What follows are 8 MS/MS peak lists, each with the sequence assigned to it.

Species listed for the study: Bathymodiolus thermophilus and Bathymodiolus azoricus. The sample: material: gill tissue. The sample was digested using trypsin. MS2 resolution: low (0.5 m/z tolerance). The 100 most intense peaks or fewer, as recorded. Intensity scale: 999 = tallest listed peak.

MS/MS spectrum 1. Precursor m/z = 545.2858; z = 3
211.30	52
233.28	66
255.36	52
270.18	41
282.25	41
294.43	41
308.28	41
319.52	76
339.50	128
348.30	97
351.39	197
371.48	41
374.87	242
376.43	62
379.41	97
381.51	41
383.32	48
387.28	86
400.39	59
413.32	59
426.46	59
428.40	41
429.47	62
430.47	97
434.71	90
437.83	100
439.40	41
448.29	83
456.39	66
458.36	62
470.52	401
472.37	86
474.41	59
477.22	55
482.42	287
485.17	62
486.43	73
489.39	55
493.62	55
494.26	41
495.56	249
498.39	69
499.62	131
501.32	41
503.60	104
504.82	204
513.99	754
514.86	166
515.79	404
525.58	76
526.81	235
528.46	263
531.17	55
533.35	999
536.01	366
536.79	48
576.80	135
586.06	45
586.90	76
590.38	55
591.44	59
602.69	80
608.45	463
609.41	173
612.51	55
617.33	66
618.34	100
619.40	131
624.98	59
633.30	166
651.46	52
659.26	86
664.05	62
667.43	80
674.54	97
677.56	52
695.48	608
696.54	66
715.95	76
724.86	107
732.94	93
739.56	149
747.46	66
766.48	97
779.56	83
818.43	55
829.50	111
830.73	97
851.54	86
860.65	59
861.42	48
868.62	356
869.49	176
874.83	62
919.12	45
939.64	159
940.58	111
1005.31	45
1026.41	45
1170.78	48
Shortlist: {"APTLVEGAEASGSLFGK": 0.99}
Modifications: none
Formula: C72H116N18O25
Share of listed intensity explained: 46%
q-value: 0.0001
Order not fixed by the main ion series: A1-L4, E6-A8, G12-S13, F15-K17
Peaks accounted for:
348.30,y(7)^2+
351.39,y(3)
374.87,y(8)-18^2+
383.32,b(4)
448.29,y(9)^2+
470.52,b(10)^2+
482.42,b(5)
513.99,b(11)^2+
533.35,b(12)-18^2+
576.80,y(12)^2+ or b(13)-18^2+
586.06,b(13)^2+
591.44,y(6)-17
608.45,y(6)
609.41,y(6) 13C
695.48,y(7)
696.54,y(7) 13C
739.56,b(8)
766.48,y(8)
868.62,b(9)
869.49,b(9) 13C
939.64,b(10)
940.58,b(10) 13C
1170.78,b(13)

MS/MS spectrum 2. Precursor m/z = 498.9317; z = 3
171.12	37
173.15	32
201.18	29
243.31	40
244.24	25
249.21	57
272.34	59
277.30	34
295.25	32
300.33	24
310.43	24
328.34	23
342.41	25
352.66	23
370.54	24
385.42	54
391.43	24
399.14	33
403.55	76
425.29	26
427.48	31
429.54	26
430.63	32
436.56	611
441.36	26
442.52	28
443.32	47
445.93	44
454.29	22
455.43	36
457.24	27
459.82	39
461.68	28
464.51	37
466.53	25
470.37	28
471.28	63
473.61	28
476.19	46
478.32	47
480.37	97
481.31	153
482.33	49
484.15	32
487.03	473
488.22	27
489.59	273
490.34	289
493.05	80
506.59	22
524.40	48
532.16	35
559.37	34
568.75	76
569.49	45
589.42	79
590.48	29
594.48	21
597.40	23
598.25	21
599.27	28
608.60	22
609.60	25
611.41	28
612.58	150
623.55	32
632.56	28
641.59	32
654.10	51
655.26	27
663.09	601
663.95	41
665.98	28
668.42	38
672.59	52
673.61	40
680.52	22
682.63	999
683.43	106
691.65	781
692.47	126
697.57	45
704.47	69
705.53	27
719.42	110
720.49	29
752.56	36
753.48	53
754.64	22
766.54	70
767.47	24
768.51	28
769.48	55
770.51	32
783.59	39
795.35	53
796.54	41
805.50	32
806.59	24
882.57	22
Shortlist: {"IGTSFAITDGADKAK": 0.99}
Modifications: none
Formula: C65H107N17O23
Share of listed intensity explained: 36%
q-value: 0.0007
Order not fixed by the main ion series: S4-I7, G10-K15
Peaks accounted for:
171.12,b(2)
272.34,b(3)
589.42,y(6)
590.48,y(6) 13C
612.58,y(12)^2+
663.09,y(13)^2+
682.63,y(14)-18^2+
691.65,y(14)^2+
704.47,y(7)
705.53,y(7) 13C
805.50,y(8)

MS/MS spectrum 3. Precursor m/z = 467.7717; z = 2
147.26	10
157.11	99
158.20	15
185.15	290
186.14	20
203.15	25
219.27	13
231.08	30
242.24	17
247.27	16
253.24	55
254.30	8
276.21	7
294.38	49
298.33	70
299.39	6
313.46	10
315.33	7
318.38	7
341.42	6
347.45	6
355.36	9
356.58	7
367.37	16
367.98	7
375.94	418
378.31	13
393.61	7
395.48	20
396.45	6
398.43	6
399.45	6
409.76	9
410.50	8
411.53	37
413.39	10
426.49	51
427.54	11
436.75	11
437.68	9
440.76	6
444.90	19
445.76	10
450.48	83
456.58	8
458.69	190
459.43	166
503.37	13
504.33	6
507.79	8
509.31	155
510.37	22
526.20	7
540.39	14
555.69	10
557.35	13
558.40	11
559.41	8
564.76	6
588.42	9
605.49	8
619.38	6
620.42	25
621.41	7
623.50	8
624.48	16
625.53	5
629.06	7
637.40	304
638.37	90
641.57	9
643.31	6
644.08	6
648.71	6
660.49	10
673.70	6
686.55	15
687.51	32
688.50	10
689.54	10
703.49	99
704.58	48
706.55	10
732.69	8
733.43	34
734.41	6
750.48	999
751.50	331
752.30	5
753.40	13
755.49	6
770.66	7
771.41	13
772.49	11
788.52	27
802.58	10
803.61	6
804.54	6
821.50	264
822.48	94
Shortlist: {"IALQNTFK": 0.99}
Modifications: none
Formula: C43H71N11O12
Share of listed intensity explained: 75%
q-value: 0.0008
Order not fixed by the main ion series: N5-T6
Peaks accounted for:
157.11,a(2)
185.15,b(2)
294.38,y(2)
298.33,b(3)
375.94,y(6)^2+
411.53,y(7)^2+
426.49,b(4)
427.54,b(4) 13C
458.69,precursor-18^2+
509.31,y(4)
510.37,y(4) 13C
620.42,y(5)-17
621.41,y(5)-17 13C
637.40,y(5)
638.37,y(5) 13C
733.43,y(6)-17
734.41,y(6)-17 13C
750.48,y(6)
751.50,y(6) 13C
788.52,b(7)
821.50,y(7)
822.48,y(7) 13C

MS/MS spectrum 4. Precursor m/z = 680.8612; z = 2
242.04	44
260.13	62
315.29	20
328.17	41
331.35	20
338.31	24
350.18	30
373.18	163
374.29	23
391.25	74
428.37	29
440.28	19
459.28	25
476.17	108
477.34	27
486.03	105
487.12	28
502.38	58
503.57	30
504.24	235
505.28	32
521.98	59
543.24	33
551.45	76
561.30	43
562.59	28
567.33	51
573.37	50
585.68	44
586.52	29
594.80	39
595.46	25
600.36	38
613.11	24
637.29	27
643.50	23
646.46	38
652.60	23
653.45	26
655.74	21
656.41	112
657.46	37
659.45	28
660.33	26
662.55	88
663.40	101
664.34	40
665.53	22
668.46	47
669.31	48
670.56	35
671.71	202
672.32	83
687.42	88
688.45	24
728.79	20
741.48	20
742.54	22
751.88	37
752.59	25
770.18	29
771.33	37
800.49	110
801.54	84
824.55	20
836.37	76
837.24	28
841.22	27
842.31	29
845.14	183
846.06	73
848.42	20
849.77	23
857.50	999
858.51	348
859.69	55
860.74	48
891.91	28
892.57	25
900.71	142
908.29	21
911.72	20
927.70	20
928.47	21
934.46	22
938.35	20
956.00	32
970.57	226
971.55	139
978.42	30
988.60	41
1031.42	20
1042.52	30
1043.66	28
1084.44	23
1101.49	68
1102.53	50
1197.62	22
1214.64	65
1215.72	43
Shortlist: {"DGSMIGLNAEILK": 0.99}
Modifications: none
Formula: C58H101N15O20S
Share of listed intensity explained: 55%
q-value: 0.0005
Order not fixed by the main ion series: D1-M4, E10-I11
Peaks accounted for:
242.04,b(3)-18
373.18,y(3) or b(4)-18
476.17,a(5)
486.03,y(9)^2+
502.38,y(4)
504.24,b(5)
505.28,b(5) 13C
543.24,b(6)-18
561.30,b(6)
573.37,y(5)
656.41,b(7)-18
657.46,b(7)-18 13C
671.71,precursor-18^2+
687.42,y(6)
688.45,y(6) 13C
771.33,b(8)-17
800.49,y(7)
857.50,y(8)
858.51,y(8) 13C
970.57,y(9)
971.55,y(9) 13C
1084.44,b(11)-17
1101.49,b(11)
1102.53,b(11) 13C
1197.62,b(12)-17
1214.64,b(12)
1215.72,b(12) 13C

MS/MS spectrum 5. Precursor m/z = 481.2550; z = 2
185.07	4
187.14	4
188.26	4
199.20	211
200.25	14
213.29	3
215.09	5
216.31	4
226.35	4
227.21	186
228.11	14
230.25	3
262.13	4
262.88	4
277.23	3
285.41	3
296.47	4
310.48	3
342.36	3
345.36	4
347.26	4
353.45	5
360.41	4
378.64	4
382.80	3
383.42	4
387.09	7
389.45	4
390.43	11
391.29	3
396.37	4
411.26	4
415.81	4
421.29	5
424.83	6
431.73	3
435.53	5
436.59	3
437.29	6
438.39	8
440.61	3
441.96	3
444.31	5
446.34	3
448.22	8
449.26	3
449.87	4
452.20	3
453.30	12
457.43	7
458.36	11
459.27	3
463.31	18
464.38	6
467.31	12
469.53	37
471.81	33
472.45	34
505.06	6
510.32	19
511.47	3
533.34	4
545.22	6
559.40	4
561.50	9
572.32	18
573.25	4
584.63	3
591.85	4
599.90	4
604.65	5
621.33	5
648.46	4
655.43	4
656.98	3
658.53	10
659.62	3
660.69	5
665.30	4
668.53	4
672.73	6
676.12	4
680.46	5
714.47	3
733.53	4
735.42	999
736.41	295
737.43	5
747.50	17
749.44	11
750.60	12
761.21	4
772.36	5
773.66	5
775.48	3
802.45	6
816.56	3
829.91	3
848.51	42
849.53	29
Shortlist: {"IIYDYFK": 0.95}
Modifications: none
Formula: C49H68N8O12
Share of listed intensity explained: 76%
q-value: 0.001
Order not fixed by the main ion series: Y3-K7
Peaks accounted for:
199.20,a(2)
227.21,b(2)
472.45,precursor-18^2+
735.42,y(5)
736.41,y(5) 13C
848.51,y(6)
849.53,y(6) 13C

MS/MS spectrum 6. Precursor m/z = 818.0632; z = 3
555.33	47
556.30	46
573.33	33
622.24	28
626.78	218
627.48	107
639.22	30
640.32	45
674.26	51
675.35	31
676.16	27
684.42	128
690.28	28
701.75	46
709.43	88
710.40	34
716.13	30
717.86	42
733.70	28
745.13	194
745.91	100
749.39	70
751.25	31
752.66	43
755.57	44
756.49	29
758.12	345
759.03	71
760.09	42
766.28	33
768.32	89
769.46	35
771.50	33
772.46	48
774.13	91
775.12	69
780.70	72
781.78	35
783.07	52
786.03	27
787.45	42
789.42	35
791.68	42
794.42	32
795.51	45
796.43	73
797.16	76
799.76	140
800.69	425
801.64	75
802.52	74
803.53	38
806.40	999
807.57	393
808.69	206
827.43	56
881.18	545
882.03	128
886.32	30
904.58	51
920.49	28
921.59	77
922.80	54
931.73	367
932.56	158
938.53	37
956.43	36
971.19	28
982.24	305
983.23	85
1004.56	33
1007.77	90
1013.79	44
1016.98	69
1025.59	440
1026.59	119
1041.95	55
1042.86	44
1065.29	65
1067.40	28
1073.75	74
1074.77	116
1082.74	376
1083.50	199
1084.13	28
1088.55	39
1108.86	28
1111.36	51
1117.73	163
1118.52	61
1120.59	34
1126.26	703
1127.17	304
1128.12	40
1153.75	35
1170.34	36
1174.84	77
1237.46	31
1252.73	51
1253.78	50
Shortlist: {"NSSNSTTFVFDPTNINSGTHAIK": 0.99}
Modifications: none
Formula: C105H162N30O38
Share of listed intensity explained: 33%
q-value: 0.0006
Order not fixed by the main ion series: N1-S2, F8-V9, P12-I15, N16-K23
Peaks accounted for:
626.78,y(12)^2+
684.42,y(13)^2+
758.12,y(14)^2+
827.43,y(8)
881.18,y(16)^2+
931.73,y(17)^2+
938.53,b(9)
982.24,y(18)^2+
1025.59,y(19)^2+
1082.74,y(20)^2+
1126.26,y(21)^2+
1252.73,y(12)
1253.78,y(12) 13C

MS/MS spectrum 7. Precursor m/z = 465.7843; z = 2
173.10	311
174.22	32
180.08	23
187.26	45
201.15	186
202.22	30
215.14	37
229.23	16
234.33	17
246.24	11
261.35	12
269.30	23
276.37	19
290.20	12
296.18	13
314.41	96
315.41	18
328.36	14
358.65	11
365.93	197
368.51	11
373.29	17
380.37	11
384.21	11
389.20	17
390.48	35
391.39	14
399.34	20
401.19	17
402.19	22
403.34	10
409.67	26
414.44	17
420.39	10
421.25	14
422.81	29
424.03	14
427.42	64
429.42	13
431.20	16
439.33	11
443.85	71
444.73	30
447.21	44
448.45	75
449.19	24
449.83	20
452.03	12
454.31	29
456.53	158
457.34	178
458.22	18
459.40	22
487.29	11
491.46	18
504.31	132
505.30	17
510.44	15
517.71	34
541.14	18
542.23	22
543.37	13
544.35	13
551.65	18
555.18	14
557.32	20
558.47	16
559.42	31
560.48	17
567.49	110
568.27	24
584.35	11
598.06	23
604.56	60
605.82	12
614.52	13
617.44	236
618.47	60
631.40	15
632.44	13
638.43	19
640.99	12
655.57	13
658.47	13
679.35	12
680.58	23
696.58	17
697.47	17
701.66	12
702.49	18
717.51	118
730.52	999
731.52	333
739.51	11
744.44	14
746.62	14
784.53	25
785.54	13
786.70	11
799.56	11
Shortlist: {"SIILNGVSK": 0.99}
Modifications: none
Formula: C41H75N11O13
Share of listed intensity explained: 55%
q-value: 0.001
Order not fixed by the main ion series: S1-I2, N5-S8
Peaks accounted for:
173.10,a(2)
201.15,b(2)
314.41,b(3)
365.93,y(7)^2+
399.34,a(4)
427.42,b(4)
504.31,y(5)
505.30,y(5) 13C
617.44,y(6)
618.47,y(6) 13C
730.52,y(7)
731.52,y(7) 13C
784.53,b(8)
785.54,b(8) 13C

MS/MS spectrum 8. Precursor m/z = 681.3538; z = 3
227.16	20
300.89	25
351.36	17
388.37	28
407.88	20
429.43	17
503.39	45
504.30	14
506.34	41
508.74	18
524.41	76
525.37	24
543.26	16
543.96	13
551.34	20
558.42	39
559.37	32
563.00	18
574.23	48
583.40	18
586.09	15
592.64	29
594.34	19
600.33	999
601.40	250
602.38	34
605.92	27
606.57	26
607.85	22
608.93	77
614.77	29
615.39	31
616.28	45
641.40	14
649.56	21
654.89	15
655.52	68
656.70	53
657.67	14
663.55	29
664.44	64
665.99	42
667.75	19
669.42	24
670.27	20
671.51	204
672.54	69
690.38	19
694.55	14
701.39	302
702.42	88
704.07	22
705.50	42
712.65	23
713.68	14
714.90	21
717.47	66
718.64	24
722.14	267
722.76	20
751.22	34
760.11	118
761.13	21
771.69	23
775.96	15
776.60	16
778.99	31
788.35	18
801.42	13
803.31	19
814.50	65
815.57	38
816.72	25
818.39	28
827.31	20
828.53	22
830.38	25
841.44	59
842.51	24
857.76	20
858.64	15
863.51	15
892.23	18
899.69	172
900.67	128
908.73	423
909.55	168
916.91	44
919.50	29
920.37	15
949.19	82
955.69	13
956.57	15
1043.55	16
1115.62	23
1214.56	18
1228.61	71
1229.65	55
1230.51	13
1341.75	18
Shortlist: {"ILPSIMGEDSGQLTPDQLK": 0.99}
Modifications: none
Formula: C88H148N22O31S
Share of listed intensity explained: 57%
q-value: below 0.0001
Order not fixed by the main ion series: P3-I5, D9-S10, G11-Q12, Q17-K19
Peaks accounted for:
388.37,y(3)
503.39,y(4)
504.30,y(4) 13C
506.34,b(5)-18
524.41,b(5)
525.37,b(5) 13C
600.33,y(5)
655.52,b(6)
665.99,y(12)^2+
671.51,b(13)^2+
701.39,y(6)
702.42,y(6) 13C
722.14,b(14)^2+
760.11,y(14)^2+
814.50,y(7)
815.57,y(7) 13C
841.44,b(8)
842.51,b(8) 13C
899.69,y(17)-18^2+
908.73,y(17)^2+
1043.55,b(10)
1228.61,b(12)
1229.65,b(12) 13C
1341.75,b(13)